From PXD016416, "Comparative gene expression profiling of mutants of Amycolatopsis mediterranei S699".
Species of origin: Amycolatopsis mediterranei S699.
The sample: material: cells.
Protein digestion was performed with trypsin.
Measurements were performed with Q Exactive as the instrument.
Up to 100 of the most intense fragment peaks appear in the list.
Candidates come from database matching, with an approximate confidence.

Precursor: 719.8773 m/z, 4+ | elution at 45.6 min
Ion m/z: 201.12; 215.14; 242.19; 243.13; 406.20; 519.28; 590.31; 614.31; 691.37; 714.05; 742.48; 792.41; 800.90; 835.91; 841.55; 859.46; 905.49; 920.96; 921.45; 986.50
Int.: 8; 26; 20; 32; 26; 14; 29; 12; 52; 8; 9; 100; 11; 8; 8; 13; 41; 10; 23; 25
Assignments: 201.12 (internal SL), 215.14 (a2), 243.13 (b2), 406.20 (y4), 519.28 (y5), 590.31 (y6), 691.37 (y7), 792.41 (y8), 800.90 (y16-NH3²⁺), 859.46 (b7), 905.49 (y9), 920.96 (b17-H2O²⁺), 921.45 (b17-NH3²⁺), 986.50 (b18²⁺)
ID: LELKPYDSQGKPDQATSLITTAIGSDK, probable
Elemental formula: C125H206N32O45
Calculated monoisotopic mass: 2875.4815 Da
Error: -0.5 ppm
Bond coverage: 8 of 26
Species: Amycolatopsis mediterranei
Residues the ladder does not order: L1-E2, L3-D7, S8-L18, G24-K27